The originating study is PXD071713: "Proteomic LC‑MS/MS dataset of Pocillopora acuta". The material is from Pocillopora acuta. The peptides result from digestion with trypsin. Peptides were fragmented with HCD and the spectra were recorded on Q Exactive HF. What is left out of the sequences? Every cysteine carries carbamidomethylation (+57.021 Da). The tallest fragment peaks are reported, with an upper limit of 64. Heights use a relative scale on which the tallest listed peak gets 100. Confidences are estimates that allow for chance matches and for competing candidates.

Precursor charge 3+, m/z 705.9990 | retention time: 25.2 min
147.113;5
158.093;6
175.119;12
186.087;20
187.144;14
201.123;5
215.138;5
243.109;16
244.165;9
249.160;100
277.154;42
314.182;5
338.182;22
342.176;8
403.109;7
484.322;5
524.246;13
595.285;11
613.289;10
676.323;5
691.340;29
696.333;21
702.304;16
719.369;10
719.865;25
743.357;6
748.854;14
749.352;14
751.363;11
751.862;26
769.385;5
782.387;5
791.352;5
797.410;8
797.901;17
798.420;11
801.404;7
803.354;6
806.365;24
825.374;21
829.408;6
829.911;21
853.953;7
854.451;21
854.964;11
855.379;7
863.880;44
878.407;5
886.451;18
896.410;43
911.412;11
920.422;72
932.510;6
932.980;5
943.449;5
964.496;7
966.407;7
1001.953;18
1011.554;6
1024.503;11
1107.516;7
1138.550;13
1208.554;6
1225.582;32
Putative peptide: LYLDDDGVSNKAETAGEYR, probability 0.99
Chemical formula: C90H138N24O35 | Calculated monoisotopic mass: 2114.9756 Da | Mass error: -0.2 ppm | Precursor neutral mass: 2114.975 Da | Residues the ladder does not order: G7-V8, G16-E17
Fragment annotation:
ion	m/z
y1+ +R	175.119
y2+ +Y	338.182
y4+ +GE	524.246
y5+ +A	595.285
y6+ +T	696.333
y7+ +E	825.374
y8+ +A	896.410
y9+ +K	1024.503
y10+ +N	1138.550
y11+ +S	1225.582
y11++	613.289
y13++ +GV	691.340
y14++ +D	748.854
y15++ +D	806.365
y16++ +D	863.880
y17++ +L	920.422
y18++ +Y	1001.953
b2+ +LY	277.154
y1-NH3+	158.093
y8-H2O+	878.407
y11-NH3+	1208.554
y17-H2O++	911.412
a2+	249.160
NKA internal	314.182
DDDG internal	403.109
y14++ isotope	749.352